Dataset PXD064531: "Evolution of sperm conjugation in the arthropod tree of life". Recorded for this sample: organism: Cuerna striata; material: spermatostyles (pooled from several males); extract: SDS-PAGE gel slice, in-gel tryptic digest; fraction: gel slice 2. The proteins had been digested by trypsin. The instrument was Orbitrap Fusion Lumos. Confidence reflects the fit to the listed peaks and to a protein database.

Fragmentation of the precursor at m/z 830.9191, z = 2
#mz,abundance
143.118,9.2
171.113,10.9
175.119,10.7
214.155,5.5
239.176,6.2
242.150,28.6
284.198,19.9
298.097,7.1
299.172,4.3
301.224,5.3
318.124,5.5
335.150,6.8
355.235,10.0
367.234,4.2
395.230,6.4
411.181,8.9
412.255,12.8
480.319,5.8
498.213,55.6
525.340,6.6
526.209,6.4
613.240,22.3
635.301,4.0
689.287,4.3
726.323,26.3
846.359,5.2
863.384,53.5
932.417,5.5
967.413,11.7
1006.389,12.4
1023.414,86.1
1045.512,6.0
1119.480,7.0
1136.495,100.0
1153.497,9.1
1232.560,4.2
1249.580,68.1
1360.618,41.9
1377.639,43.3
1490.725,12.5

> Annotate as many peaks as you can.
| m/z | ion |
|---|---|
| 175.119 | y(1) +R |
| 335.150 | y(2) +C[+57.0215] |
| 498.213 | y(3) +Y |
| 613.240 | y(4) +D |
| 726.323 | y(5) +L |
| 863.384 | y(6) +H |
| 1023.414 | y(7) +C[+57.0215] |
| 1136.495 | y(8) +L |
| 1249.580 | y(9) +L |
| 1377.639 | y(10) +Q |
| 1490.725 | y(11) +I |
| 171.113 | b(2) +GL |
| 284.198 | b(3) +I |
| 412.255 | b(4) +Q |
| 525.340 | b(5) +L |
| 318.124 | y(2)-NH3 |
| 846.359 | y(6)-NH3 |
| 1006.389 | y(7)-NH3 |
| 1119.480 | y(8)-NH3 |
| 1232.560 | y(9)-NH3 |
| 1360.618 | y(10)-NH3 |
| 395.230 | b(4)-NH3 |
| 143.118 | a(2) |
| 214.155 | internal IQ-CO |
| 242.150 | internal IQ |
| 298.097 | internal C[+57.0215]H |
| 355.235 | internal LIQ |
| 411.181 | internal LC[+57.0215]H |
| 526.209 | internal C[+57.0215]HLD |

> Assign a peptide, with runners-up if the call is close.
GLIQLLC[+57.0215]HLDYC[+57.0215]R
Match confidence: 99%

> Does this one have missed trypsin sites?
No missed sites.

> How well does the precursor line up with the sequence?
Calc. m/z 830.9185, error +0.7 ppm.

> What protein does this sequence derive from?
Cytosol aminopeptidase (g.17945, A0A1B6F8W9, Cuerna arida), residues 554 to 566; the same sequence is also encoded elsewhere (other genes: 1).